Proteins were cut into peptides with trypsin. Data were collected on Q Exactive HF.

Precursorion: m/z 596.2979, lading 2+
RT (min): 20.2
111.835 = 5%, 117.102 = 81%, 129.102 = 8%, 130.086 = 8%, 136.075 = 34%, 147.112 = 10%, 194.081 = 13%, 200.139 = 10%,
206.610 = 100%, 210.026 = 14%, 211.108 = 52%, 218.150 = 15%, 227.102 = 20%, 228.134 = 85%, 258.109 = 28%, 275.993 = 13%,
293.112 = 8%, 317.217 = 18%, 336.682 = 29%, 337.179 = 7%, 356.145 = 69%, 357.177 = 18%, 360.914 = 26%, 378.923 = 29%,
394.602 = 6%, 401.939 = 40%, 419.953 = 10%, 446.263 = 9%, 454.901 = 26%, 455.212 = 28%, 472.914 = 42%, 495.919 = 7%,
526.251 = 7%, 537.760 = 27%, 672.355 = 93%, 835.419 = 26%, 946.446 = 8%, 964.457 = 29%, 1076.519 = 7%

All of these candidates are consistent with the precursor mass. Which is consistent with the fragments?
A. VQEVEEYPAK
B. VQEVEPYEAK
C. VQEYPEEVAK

C

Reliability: very strong, 99%
Peaks accounted for: 129.102: y1-H2O, 130.086: y1-NH3, 136.075: Imm-Y, 147.112: y1, 200.139: a2, 211.108: b2-NH3, 218.150: y2, 227.102: internal-PE, 228.134: b2, 258.109: internal-QE, 293.112: internal-EY, 317.217: y3, 336.682: y6^2, 356.145: internal-PEE, 357.177: b3, 446.263: y4, 455.212: internal-PEEV, 526.251: internal-PEEVA, 537.760: y9-H2O^2, 672.355: y6, 835.419: y7, 946.446: y8-H2O, 964.457: y8